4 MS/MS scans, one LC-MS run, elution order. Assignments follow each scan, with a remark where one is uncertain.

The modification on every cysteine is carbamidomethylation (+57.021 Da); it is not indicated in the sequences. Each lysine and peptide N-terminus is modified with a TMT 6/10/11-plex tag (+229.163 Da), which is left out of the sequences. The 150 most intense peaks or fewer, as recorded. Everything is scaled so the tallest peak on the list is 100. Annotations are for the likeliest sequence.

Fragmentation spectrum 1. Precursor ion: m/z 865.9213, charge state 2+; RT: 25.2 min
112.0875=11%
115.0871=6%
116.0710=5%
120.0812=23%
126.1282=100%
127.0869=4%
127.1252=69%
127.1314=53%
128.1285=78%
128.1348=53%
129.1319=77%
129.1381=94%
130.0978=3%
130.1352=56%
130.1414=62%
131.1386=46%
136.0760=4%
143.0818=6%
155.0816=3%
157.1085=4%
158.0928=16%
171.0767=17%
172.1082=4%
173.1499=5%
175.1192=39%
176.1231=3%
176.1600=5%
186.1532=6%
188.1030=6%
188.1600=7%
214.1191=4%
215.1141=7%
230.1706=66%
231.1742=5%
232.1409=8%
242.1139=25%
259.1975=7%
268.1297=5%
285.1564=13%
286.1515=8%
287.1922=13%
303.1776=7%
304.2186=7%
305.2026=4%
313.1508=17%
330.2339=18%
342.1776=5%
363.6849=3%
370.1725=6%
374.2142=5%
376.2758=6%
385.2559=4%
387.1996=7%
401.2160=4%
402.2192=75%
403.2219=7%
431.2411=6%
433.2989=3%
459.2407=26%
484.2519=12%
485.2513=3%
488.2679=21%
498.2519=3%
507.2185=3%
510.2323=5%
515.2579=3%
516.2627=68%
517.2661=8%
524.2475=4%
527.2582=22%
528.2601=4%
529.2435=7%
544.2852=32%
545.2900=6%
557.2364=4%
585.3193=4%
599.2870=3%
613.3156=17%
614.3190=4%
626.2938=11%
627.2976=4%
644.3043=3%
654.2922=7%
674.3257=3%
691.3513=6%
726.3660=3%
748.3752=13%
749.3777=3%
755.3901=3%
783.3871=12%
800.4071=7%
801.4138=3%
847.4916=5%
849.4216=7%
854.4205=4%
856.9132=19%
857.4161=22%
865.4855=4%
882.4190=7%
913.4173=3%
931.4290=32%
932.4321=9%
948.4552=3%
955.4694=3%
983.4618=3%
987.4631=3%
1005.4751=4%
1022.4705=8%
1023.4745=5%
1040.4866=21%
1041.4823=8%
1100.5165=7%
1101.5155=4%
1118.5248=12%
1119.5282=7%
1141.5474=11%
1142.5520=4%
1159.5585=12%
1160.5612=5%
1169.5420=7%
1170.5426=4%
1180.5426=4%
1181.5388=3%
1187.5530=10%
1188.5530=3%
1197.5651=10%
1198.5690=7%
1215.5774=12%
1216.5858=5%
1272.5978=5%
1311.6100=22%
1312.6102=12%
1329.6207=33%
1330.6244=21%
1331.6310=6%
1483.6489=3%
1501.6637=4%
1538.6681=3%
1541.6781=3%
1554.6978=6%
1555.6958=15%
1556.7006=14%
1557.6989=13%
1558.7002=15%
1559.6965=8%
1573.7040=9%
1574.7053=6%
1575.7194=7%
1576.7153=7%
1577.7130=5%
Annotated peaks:
- 175.12: y1
- 232.14: y2
- 303.18: y3
- 374.21: y4
- 431.24: y5
- 287.19: b1
- 402.22: b2
- 459.24: b3
- 516.26: b4
- 613.32: b5
- 157.11: y1-H2O
- 158.09: y1-NH3
- 215.11: y2-NH3
- 286.15: y3-NH3
- 498.25: b4-H2O
- 259.20: a1
- 488.27: a4
- 585.32: a5
- 857.42: precursor-NH3^2+
- 115.09: internal-AA-CO
- 127.09: internal-GP-CO
- 143.08: internal-AA
- 155.08: internal-GP
- 112.09: R-NH3 immonium
- 120.08: F immonium
- 230.17: cleaved tag
- 126.13: tag reporter
- 127.13: tag reporter
- 127.13: tag reporter
- 128.13: tag reporter
- 128.13: tag reporter
- 129.13: tag reporter
- 129.14: tag reporter
- 130.14: tag reporter
- 130.14: tag reporter
- 131.14: tag reporter
- 176.12: y1 isotope
- 231.17: cleaved tag isotope
- 403.22: b2 isotope
- 517.27: b4 isotope
- 614.32: b5 isotope
Sequence: GDGGPPGMTGFPGAAGR - 90%

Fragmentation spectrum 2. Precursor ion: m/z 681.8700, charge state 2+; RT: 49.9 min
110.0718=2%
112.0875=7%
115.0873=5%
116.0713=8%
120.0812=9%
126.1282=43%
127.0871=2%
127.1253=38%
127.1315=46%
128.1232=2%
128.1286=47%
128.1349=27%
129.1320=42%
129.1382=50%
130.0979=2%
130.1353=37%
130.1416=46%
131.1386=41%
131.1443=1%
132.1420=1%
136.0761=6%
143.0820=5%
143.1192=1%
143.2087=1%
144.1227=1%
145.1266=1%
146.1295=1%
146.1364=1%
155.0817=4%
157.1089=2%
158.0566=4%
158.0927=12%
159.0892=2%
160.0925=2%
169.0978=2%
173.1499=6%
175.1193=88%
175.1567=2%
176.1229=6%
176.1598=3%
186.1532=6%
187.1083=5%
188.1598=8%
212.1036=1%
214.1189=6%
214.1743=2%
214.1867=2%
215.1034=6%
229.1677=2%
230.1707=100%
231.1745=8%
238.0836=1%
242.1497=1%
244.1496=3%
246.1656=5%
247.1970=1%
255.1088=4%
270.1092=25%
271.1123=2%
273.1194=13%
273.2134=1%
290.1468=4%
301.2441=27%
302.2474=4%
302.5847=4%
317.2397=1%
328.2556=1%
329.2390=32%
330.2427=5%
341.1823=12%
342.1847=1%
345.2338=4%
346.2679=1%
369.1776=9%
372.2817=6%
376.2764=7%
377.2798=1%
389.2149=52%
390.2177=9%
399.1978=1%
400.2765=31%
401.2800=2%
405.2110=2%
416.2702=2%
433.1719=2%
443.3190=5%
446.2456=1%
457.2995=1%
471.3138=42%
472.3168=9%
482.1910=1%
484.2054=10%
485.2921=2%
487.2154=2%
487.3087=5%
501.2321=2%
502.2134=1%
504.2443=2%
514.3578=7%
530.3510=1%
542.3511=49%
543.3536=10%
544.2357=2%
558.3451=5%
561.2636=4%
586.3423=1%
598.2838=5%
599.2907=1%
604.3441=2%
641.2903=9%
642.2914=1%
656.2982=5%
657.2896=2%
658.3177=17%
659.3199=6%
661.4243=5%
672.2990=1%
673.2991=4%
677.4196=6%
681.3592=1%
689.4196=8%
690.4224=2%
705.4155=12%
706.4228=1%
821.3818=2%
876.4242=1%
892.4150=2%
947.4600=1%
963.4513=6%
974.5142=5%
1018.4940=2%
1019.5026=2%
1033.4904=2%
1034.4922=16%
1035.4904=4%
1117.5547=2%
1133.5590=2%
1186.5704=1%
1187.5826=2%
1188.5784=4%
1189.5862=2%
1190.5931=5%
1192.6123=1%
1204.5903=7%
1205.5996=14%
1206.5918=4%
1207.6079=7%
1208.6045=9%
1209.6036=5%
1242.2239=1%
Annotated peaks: -
Sequence: not identified

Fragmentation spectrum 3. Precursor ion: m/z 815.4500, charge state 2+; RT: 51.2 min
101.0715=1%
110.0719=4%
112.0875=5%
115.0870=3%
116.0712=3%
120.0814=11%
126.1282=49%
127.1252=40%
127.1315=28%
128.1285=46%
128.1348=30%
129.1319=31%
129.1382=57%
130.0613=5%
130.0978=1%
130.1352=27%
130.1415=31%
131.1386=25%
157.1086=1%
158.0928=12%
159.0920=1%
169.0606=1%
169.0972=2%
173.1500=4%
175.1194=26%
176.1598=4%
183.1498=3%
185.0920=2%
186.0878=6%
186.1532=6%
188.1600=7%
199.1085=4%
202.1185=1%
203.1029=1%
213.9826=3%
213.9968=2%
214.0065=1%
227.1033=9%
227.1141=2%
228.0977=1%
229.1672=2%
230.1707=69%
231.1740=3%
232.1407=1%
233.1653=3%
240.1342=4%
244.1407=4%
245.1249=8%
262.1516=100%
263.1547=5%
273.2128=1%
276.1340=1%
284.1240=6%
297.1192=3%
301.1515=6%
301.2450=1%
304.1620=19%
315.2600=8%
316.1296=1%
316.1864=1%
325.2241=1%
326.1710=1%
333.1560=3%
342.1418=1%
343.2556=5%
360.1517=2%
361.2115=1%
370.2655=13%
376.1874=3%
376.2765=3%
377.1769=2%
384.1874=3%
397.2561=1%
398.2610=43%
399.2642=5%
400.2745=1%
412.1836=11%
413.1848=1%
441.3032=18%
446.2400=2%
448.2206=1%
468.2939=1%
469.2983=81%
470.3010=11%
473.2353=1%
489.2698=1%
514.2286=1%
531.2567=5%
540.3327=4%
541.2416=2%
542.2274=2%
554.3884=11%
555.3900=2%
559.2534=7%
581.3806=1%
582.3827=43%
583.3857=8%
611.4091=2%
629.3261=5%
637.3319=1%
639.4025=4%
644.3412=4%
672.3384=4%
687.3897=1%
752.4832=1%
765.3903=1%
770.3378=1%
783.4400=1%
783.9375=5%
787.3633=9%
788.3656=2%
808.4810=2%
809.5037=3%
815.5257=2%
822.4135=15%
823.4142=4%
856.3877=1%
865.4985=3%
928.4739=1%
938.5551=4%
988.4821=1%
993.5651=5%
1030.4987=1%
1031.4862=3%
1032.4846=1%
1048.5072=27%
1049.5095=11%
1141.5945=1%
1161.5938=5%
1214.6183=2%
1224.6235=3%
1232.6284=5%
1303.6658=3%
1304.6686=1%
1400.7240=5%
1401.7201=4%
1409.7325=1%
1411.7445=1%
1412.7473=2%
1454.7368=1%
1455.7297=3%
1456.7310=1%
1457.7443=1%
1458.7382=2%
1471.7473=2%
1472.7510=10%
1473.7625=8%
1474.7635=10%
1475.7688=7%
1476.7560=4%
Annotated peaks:
- 175.12: y1
- 262.15: y2
- 377.18: y3
- 637.33: y5
- 765.39: y6
- 822.41: y7
- 1048.51: y9
- 1161.59: y10
- 1232.63: y11
- 1303.67: y12
- 398.26: b2
- 469.30: b3
- 582.38: b4
- 808.48: b6
- 865.50: b7
- 993.57: b8
- 157.11: y1-H2O
- 158.09: y1-NH3
- 244.14: y2-H2O
- 245.12: y2-NH3
- 360.15: y3-NH3
- 473.24: y4-NH3
- 1030.50: y9-H2O
- 1031.49: y9-NH3
- 1214.62: y11-H2O
- 370.27: a2
- 441.30: a3
- 554.39: a4
- 186.09: internal-GQ
- 199.11: internal-PE-CO
- 227.10: internal-PE
- 276.13: internal-QF
- 284.12: internal-PEG
- 333.16: internal-GQF
- 376.19: internal-FID
- 412.18: internal-PEGQ
- 446.24: internal-GQFI
- 559.25: internal-PEGQF
- 672.34: internal-PEGQFI
- 101.07: Q immonium
- 112.09: R-NH3 immonium
- 120.08: F immonium
- 230.17: cleaved tag
- 126.13: tag reporter
- 127.13: tag reporter
- 127.13: tag reporter
- 128.13: tag reporter
- 128.13: tag reporter
- 129.13: tag reporter
- 129.14: tag reporter
- 130.14: tag reporter
- 130.14: tag reporter
- 131.14: tag reporter
- 231.17: cleaved tag isotope
- 263.15: y2 isotope
- 399.26: b2 isotope
- 413.18: internal-PEGQ isotope
- 470.30: b3 isotope
- 555.39: a4 isotope
- 583.39: b4 isotope
- 823.41: y7 isotope
- 1032.48: y9-NH3 isotope
- 1049.51: y9 isotope
- 1304.67: y12 isotope
Sequence: PAAIPEGQFIDSR - 99%

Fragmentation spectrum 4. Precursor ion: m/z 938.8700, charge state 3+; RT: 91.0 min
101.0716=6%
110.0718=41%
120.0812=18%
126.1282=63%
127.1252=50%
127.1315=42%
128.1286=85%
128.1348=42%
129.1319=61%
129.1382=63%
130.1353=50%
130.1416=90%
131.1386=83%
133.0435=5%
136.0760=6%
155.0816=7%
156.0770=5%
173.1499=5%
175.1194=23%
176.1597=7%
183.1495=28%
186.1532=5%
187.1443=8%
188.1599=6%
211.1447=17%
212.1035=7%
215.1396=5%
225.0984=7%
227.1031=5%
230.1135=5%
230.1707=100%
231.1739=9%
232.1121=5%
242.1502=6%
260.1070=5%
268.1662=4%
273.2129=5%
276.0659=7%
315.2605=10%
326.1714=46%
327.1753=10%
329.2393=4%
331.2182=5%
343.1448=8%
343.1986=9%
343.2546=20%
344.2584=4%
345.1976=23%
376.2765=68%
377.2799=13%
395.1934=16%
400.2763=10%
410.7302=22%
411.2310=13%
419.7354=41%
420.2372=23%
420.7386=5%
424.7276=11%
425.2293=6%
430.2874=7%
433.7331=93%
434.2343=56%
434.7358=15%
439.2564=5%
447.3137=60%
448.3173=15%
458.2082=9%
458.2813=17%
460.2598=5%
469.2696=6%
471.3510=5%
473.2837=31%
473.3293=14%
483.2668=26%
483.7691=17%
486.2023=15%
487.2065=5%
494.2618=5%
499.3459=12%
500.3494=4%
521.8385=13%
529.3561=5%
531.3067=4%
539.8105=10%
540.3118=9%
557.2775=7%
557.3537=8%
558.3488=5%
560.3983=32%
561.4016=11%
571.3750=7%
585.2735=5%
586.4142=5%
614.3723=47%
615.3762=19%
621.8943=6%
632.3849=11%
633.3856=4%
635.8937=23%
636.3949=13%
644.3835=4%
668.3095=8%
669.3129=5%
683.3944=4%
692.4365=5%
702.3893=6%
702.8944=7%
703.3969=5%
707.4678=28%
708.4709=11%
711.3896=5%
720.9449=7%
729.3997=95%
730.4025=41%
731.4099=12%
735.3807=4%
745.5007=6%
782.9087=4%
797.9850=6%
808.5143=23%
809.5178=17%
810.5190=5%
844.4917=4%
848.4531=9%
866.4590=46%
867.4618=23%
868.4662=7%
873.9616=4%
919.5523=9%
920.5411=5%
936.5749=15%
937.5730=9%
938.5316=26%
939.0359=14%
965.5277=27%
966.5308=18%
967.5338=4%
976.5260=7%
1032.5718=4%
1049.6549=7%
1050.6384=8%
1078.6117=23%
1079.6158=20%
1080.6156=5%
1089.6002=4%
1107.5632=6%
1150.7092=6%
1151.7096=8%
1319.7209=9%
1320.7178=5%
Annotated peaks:
- 175.12: y1
- 473.28: y4
- 735.38: y6
- 460.26: y8^2+
- 976.53: y9
- 1107.56: y10
- 331.22: b1
- 745.50: b3
- 521.84: b6^2+
- 571.38: b7^2+
- 635.89: b8^2+
- 692.44: b9^2+
- 720.94: b10^2+
- 797.99: b12^2+
- 101.07: Q immonium
- 120.08: F immonium
- 230.17: cleaved tag
- 126.13: tag reporter
- 127.13: tag reporter
- 127.13: tag reporter
- 128.13: tag reporter
- 128.13: tag reporter
- 129.13: tag reporter
- 129.14: tag reporter
- 130.14: tag reporter
- 130.14: tag reporter
- 131.14: tag reporter
- 231.17: cleaved tag isotope
- 636.39: b8^2+ isotope
Sequence: TGKPLSVELGPGIMGAIFDGIQR - 90%

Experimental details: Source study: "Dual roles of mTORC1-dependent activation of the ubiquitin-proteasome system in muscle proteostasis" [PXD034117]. In terms of species, the sample is from Mus musculus. Recorded for this sample: material: skeletal muscle. Digestion was done with trypsin. Instrument of acquisition: Q Exactive HF.